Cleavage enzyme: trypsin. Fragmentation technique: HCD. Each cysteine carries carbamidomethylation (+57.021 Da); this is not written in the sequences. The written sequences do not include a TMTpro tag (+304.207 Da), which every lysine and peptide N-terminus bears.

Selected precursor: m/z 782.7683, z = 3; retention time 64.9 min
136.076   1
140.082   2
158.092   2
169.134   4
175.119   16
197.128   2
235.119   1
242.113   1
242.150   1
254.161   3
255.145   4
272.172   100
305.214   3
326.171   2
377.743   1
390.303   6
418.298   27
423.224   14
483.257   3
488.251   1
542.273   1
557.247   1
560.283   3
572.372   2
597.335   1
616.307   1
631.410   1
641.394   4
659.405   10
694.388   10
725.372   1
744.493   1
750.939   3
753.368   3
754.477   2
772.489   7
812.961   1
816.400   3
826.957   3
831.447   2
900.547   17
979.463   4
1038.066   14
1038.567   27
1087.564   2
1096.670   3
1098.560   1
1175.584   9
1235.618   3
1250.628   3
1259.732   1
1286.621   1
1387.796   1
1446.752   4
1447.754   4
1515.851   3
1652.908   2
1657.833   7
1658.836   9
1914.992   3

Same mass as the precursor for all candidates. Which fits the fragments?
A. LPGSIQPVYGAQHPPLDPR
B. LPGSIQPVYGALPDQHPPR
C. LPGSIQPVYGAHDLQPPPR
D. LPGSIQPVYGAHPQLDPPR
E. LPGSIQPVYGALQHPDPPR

A

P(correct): 99%
Interpreted peaks: 175.119 = y1 +R | 272.172 = y2 +P | 597.335 = y5 +PLD | 694.388 = y6 +P | 831.447 = y7 +H | 1087.564 = y10 +GAQ | 1250.628 = y11 +Y | 1446.752 = y13 +PV | 418.298 = b1 +L | 572.372 = b3 +PG | 659.405 = b4 +S | 772.489 = b5 +I | 900.547 = b6 +Q | 1096.670 = b8 +PV | 1259.732 = b9 +Y | 1387.796 = b11 +GA | 1515.851 = b12 +Q | 1652.908 = b13 +H | 826.957 = b13²⁺ | 1038.066 = b17²⁺ | 158.092 = y1-NH3 | 254.161 = y2-H2O | 255.145 = y2-NH3 | 483.257 = y4-NH3 | 641.394 = b4-H2O | 754.477 = b5-H2O | 390.303 = a1 | 631.410 = a4 | 744.493 = a5 | 169.134 = internal-PV-CO | 197.128 = internal-PV | 235.119 = internal-HP | 242.113 = internal-PGS | 242.150 = internal-IQ | 326.171 = internal-PLD | 423.224 = internal-PPLD | 488.251 = internal-QPVY | 616.307 = internal-PVYGAQ | 136.076 = Imm-Y | 305.214 = tag ion | 1038.567 = b17²⁺ isotope | 1447.754 = y13 isotope